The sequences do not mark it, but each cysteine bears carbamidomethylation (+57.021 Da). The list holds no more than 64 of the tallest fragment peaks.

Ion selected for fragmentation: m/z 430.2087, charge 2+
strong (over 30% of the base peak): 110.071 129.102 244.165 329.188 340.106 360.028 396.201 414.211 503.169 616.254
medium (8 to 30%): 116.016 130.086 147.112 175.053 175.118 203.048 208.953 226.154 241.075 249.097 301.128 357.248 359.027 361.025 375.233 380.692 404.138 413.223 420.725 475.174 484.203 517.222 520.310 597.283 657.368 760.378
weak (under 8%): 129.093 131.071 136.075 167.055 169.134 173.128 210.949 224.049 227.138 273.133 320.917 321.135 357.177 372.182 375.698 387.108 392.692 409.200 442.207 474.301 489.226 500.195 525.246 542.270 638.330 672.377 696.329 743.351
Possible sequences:
* (+42.01)-CHYLPK	99%
Modifications: acetylation on the N-terminus
Chemical formula: C39H58N10O10S
Theoretical neutral mass: 858.4058 Da
Precursor error: -3.4 ppm
Intensity explained: 64%
Protein match: Polyunsaturated fatty acid lipoxygenase ALOX15B (ALOX15B, O15296)
Residues: 254-259
Organism: Homo sapiens
Peak identities: {"244.17": "y2", "503.17": "b3", "340.11": "b2", "110.07": "imm(H)", "329.19": "y5++", "414.21": "int. HYL", "129.10": "y1-H2O", "616.25": "b4", "301.13": "int. HY", "657.37": "y5", "226.15": "y2-H2O", "520.31": "y4", "147.11": "y1", "203.05": "b1", "175.05": "a1", "357.25": "y3", "475.17": "a3", "130.09": "y1-NH3", "273.13": "int. HY-CO", "227.14": "y2-NH3", "136.08": "imm(Y)"}

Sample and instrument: In terms of species, the sample is from Homo sapiens. Enzymatic digestion was performed using trypsin. The peptide ions were fragmented by HCD.